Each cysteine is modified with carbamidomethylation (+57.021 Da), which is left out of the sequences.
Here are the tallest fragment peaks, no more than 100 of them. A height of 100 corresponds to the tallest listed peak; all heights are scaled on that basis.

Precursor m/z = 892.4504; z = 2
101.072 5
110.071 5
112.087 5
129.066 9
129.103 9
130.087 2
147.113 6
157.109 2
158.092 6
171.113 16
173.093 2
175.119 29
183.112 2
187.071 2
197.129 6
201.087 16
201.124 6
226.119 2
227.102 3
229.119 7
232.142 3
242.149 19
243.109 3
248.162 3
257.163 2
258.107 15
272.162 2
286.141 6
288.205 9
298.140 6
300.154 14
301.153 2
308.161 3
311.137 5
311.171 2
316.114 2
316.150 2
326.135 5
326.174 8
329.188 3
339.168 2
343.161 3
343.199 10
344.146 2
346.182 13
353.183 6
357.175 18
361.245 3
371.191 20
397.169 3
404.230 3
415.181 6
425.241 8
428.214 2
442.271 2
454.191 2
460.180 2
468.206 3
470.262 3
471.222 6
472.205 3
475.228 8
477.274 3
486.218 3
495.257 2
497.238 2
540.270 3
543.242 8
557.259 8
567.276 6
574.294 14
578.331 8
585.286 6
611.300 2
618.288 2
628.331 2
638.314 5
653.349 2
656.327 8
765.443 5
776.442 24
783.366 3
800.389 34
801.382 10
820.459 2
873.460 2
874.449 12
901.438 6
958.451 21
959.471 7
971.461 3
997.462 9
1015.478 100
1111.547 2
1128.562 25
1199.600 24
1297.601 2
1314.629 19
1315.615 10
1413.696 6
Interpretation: LGAEVDAIGGTPEVENGR
Probability: 0.90
PTMs: none | Chemical formula: C74H122N22O29 | Precursor error: +6.4 ppm | Intensity explained: 70% | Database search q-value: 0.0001 | Source protein: Mitochondrial ribosomal protein subunit S4 (NCU10311, A7UXE7) | Location: 521-538 | Observed mass: 1782.886 Da
Ion assignments: y1 (175.119); y2 (232.142); y3 (346.182); y4 (475.228); y5 (574.294); y7 (800.389); y8 (901.438); y9 (958.451); y10 (1015.478); y11 (1128.562); y12 (1199.600); y13 (1314.629); y14 (1413.696); b2 (171.113); b3 (242.149); b4 (371.191); b5 (470.262); b6 (585.286); b7 (656.327); y1-H2O (157.109); y1-NH3 (158.092); y7-NH3 (783.366); y9-NH3²⁺ (471.222); y10-H2O (997.462); y11-NH3 (1111.547); y13-NH3 (1297.601); b4-H2O (353.183); b6-H2O (567.276); b7-H2O (638.314); a4 (343.199); a7 (628.331); internal-GA-CO (101.072); internal-GA (129.066); internal-AE-CO (173.093); internal-DA (187.071); internal-AE (201.087); internal-EV-CO (201.124); internal-PE (227.102); internal-EV (229.119); internal-GAE (258.107); internal-VDA (286.141); internal-AEV (300.154); internal-EVD-H2O (326.135); internal-VEN (343.161); internal-EVD (344.146); internal-GAEV (357.175); internal-AEVD (415.181); internal-EVEN (472.205); immonium R-NH3 (112.087)

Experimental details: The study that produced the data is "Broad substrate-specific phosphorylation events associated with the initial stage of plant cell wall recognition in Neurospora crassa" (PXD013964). The sample was prepared from Neurospora crassa. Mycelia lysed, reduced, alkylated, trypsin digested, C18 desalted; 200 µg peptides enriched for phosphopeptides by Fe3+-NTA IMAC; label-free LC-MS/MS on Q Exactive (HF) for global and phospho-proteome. Cleaved with trypsin.